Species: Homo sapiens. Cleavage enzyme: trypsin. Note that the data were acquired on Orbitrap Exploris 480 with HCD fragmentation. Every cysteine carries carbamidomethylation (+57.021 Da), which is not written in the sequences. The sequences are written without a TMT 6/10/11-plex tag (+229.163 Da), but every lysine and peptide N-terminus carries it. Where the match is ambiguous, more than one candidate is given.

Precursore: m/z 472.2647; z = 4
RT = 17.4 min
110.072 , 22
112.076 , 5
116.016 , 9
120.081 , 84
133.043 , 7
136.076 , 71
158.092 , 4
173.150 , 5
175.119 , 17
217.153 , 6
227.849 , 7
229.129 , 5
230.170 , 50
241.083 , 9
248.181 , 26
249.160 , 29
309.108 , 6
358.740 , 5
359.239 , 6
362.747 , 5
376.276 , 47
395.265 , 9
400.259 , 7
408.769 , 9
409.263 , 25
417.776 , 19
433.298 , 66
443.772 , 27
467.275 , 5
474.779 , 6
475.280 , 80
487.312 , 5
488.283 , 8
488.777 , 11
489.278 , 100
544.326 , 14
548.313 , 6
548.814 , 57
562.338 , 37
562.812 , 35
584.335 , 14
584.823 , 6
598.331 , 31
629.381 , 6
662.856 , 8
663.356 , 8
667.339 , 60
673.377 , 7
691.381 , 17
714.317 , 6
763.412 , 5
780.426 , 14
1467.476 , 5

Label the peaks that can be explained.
{"376.276": "y1 +K", "433.298": "y2 +G", "217.153": "y2^2+", "562.338": "y3 +E", "691.381": "y4 +E", "358.740": "b2^2+ +KE", "409.263": "b3^2+ +T", "489.278": "b4^2+ +C", "562.812": "b5^2+ +F", "598.331": "b6^2+ +A", "662.856": "b7^2+ +E", "544.326": "y3-H2O", "673.377": "y4-H2O", "400.259": "b3-H2O^2+", "120.081": "Imm-F", "133.043": "Imm-C(cam)", "230.170": "intact tag", "663.356": "b7^2+ iso1"}

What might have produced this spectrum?
KETCFAEEGK (confidence 99%)

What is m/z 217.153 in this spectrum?
m/z 217.153 is identified as y2^2+, representing the last 2 residues (GK), charge 2+.